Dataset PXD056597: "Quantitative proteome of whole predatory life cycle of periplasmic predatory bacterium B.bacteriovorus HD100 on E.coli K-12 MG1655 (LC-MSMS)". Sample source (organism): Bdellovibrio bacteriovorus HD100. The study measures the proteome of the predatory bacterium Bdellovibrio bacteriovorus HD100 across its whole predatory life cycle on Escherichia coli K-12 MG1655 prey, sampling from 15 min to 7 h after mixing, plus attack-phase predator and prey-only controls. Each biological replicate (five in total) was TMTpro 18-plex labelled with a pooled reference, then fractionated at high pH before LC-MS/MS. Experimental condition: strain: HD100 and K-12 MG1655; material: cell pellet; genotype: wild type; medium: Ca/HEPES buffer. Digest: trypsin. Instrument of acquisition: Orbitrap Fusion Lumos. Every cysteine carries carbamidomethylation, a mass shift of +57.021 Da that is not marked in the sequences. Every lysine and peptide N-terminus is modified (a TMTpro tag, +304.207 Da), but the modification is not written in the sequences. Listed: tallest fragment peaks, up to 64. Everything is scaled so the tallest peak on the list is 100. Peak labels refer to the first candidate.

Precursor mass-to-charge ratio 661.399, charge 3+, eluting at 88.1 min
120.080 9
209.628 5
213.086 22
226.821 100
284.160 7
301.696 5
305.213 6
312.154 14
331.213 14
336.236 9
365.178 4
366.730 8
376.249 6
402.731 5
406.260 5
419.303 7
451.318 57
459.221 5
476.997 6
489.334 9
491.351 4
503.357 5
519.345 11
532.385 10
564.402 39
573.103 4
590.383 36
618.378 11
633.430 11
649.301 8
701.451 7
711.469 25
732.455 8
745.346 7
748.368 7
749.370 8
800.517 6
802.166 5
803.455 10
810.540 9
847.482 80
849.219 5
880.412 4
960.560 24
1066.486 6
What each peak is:
m/z 451.318: y1 +K
m/z 564.402: y2 +L
m/z 711.469: y3 +F
m/z 810.540: y4 +V
m/z 406.260: b1 +T
m/z 519.345: b2 +I
m/z 590.383: b3 +A
m/z 732.455: b5 +AA
m/z 847.482: b6 +D
m/z 960.560: b7 +L
m/z 491.351: a2
m/z 213.086: int(PD)
m/z 312.154: int(PDV)
m/z 459.221: int(PDVF)
m/z 120.080: immonium F
m/z 305.213: cleaved tag
Peptide call: TIAAADLPDVFLK [firm]
PTMs: only the fixed ones | Calculated mass: 1981.1745 Da | Intensity explained: 54% | Cleavages seen: 10 of 12 | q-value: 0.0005 | From protein: Cell wall surface anchor family protein (Bd0884, Q6MPH0) | Protein positions: 536-548 | Organism: Bdellovibrio bacteriovorus